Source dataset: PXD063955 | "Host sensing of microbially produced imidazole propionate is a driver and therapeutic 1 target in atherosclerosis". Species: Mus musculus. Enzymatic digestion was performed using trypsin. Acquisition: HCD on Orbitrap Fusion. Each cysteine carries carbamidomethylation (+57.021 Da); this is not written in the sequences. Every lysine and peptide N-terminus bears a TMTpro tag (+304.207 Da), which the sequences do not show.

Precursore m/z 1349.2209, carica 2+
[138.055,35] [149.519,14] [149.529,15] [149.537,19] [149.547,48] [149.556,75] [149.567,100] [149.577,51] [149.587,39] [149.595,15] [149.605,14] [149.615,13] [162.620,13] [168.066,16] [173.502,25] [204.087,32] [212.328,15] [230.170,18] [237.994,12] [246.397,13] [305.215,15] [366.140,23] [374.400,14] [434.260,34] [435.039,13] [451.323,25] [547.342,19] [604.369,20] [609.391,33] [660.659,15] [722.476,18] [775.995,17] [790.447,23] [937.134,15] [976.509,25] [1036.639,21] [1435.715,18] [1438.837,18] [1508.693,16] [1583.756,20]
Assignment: EIGWADVGGWTGQGGSILGTK
How sure: high
Modifications: only the fixed ones | Molecular formula: C109[13C]14H191N27[15N]4O36 | Monoisotopic mass: 2696.4419 Da | Precursor mass error: -5.4 ppm | Explained intensity: 24% | Cleavages seen: 9 of 20 | Observed mass: 2696.427 Da | Residues the ladder does not order: A5-D6, V7-Q13, G14-I17, G19-T20
Interpreted peaks:
434.260  b1
609.391  y3
976.509  b6
451.323  y1
790.447  b4
1036.639  y8
604.369  b3
547.342  b2
722.476  y4
305.215  whole tag